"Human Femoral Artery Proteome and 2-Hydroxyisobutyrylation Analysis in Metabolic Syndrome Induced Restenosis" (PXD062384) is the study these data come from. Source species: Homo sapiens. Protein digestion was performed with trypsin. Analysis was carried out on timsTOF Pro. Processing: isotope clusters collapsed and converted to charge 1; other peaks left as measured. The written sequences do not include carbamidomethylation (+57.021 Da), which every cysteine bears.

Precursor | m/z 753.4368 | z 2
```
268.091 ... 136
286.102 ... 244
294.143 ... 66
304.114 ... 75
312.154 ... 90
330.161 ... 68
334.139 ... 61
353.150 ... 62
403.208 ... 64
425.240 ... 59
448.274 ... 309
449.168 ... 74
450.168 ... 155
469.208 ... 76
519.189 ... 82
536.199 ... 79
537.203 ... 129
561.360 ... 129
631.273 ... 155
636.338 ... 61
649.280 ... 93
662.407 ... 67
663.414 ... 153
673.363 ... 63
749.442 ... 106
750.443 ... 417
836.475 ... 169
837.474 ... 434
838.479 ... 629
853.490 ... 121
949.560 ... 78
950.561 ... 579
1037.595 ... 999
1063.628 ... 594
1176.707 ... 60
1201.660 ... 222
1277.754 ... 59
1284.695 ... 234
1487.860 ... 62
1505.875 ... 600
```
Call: EVTLPLPRPQDLK (prob. 90%)
Precursor mass error: -1.5 ppm
Intensity explained: 29%
Bond coverage: 5 of 12
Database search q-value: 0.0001
Measured neutral mass: 1504.859 Da
Order not fixed by the main ion series: E1-V2, P5-L6, R8-K13
Ion assignments:
312.154  b(3)-H2O
330.161  b(3)
425.240  b(4)-H2O
750.443  b(7)
836.475  y(7)-NH3
853.490  y(7)
949.560  y(8)-NH3
1063.628  y(9)
1176.707  y(10)
1277.754  y(11)
1505.875  p